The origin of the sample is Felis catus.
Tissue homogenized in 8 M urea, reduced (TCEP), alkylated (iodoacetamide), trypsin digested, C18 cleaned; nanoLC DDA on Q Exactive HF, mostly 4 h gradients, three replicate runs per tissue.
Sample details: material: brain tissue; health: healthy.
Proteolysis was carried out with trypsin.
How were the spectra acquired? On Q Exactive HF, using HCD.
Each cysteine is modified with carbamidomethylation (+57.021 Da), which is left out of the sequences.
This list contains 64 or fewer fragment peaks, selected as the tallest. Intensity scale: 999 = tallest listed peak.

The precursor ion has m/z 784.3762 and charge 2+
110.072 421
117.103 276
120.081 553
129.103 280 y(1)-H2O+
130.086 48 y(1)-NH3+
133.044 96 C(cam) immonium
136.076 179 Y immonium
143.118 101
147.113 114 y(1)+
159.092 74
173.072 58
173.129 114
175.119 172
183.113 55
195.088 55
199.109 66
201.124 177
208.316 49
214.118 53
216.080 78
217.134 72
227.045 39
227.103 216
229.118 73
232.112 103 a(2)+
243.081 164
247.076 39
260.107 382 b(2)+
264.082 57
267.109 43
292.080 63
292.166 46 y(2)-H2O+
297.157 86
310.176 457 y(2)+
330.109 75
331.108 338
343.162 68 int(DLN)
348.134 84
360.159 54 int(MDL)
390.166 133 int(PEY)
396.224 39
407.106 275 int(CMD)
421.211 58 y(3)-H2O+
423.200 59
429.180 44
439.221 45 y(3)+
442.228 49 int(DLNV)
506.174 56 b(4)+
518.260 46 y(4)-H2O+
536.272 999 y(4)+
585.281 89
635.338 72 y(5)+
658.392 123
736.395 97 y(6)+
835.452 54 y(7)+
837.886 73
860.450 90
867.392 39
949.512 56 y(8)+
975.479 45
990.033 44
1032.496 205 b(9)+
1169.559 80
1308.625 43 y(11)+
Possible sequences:
1. VCMDLNVTVPEYK (very high)
Mods: only the fixed ones
Monoisotopic mass: 1566.7422 Da
Intensity explained: 48%
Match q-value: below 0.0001
Protein: Guanine deaminase (GDA, A0ABI7ZYE9)
Protein positions: 169-181
Species: Felis catus